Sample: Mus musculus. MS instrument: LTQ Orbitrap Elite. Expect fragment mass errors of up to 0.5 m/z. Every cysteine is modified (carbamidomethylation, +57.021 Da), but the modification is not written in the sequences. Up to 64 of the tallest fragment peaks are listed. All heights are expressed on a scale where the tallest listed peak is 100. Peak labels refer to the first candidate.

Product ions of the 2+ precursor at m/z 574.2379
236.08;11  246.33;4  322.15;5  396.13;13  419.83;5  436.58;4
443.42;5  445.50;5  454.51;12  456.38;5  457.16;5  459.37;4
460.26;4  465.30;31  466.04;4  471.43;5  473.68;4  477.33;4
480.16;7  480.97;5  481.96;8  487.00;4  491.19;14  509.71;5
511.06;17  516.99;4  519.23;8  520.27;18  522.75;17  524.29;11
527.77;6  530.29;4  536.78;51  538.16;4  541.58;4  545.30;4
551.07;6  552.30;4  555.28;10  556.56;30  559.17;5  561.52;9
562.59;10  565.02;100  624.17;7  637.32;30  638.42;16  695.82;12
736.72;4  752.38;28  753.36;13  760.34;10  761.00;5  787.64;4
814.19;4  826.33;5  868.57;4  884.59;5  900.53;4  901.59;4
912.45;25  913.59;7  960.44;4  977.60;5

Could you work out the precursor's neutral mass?
Applying (m/z − 1.00728) × 2 yields 1146.461 Da.

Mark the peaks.
236.08 (y2) | 396.13 (y3) | 511.06 (y4) | 624.17 (y5) | 826.33 (y7) | 322.15 (b3) | 524.29 (b5) | 637.32 (b6) | 752.38 (b7) | 912.45 (b8) | 536.78 (b9²⁺) | 565.02 (precursor-H2O²⁺) | 638.42 (b6+i) | 753.36 (b7+i) | 913.59 (b8+i)

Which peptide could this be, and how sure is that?
AIHMALDCCG, 0.99

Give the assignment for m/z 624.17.
You are looking at y5 at m/z 624.17, which corresponds to the last 5 residues (LDCCG), charge 1+.

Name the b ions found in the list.
b3, b5, b6, b7, b8 and b9.